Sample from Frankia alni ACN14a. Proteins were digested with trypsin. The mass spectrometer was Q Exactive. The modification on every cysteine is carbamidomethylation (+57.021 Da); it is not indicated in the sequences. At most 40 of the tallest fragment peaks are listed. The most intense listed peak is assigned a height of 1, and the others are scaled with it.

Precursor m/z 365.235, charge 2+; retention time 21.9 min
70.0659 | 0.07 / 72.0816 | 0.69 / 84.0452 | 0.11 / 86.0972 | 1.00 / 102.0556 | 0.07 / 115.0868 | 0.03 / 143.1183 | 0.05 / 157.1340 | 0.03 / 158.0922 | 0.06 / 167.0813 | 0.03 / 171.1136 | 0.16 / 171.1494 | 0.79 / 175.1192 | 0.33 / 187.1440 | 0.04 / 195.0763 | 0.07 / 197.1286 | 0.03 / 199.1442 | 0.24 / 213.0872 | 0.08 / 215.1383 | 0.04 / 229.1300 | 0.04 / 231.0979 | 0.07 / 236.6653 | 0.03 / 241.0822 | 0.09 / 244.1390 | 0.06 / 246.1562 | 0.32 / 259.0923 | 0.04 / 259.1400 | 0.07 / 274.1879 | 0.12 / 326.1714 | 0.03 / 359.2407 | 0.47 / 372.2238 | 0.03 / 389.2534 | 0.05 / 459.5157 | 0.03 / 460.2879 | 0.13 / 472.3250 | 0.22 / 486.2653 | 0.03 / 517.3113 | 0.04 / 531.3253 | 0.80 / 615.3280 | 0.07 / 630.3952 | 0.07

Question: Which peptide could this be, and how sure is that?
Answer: VVAALTR
Chance of being right: 99%

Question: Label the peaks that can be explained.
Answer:
imm V	72.08
imm L/I	86.10
internal-VA-28	143.12
y1-17	158.09
internal-VA	171.11
a2	171.15
y1	175.12
internal-LT-28	187.14
internal-LT-18	197.13
b2	199.14
internal-LT	215.14
y2-17	259.14
y3-17	372.22
y3	389.25
y4	460.29
y5	531.33
y6	630.40

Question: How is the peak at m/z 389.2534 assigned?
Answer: The identity of the m/z 389.2534 peak is y3: the last 3 residues (LTR), charge 1+.